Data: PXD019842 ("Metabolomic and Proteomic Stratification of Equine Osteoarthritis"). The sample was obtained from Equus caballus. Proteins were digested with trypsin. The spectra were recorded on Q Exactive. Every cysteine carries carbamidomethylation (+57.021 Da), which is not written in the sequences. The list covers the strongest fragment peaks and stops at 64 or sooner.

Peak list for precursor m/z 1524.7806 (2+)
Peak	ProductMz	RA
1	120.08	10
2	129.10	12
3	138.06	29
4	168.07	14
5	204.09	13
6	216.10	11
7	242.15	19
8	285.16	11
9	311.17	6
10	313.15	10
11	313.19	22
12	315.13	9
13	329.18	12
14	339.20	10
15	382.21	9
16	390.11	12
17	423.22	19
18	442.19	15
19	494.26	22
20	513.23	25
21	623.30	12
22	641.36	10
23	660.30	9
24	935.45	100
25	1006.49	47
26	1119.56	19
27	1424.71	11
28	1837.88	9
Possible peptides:
#1 AAVAASGLNTLLEGDGQFTLLAPTNEAFEK: highly likely, 90%
Elemental formula: C135H214N34O46 | Calculated monoisotopic mass: 3047.5451 Da | Share of listed intensity explained: 81% | Cleavages seen: 10 of 29 | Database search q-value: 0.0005 | Species: Equus caballus
Peak annotations:
- 120.08: imm. F
- 129.10: y1-18
- 216.10: internal NT
- 242.15: b3
- 285.16: internal GLN
- 311.17: internal LNT-18
- 313.15: internal PTN
- 313.19: b4
- 315.13: internal NEA
- 329.18: internal LNT
- 423.22: y3
- 442.19: internal PTNE
- 494.26: y4
- 513.23: internal PTNEA
- 623.30: y5
- 641.36: b8
- 660.30: internal PTNEAF
- 935.45: y8
- 1006.49: y9
- 1119.56: y10
- 1837.88: y17